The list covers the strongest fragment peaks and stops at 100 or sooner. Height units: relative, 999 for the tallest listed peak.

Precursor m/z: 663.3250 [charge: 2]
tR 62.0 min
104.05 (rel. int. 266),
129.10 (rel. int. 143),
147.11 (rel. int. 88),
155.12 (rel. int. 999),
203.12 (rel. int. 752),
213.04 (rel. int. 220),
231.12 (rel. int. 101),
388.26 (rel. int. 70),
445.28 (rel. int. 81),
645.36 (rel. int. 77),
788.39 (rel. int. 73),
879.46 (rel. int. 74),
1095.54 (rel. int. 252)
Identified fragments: 147.11 -> y1 +K; 388.26 -> y4 +AGI; 445.28 -> y5 +G; 645.36 -> y7 +AE; 879.46 -> y9 +SF; 1095.54 -> y11 +DT; 231.12 -> b2 +VM; 129.10 -> y1-18; 203.12 -> a2; 104.05 -> immonium M
ID: VMDTSFAEGAGIK
Probability correct: 99%
PTMs: none; Calculated mass: 1324.6333 Da; Explained intensity: 60%; Backbone bonds with an ion: 6 of 12; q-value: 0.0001

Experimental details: Source organism: Microbacterium sp. LEw-1055. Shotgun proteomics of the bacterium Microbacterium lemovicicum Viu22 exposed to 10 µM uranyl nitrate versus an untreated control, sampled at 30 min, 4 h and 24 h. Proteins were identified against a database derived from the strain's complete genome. Experimental condition: strain: Viu22. Proteolysis: trypsin. Instrument | Q Exactive HF.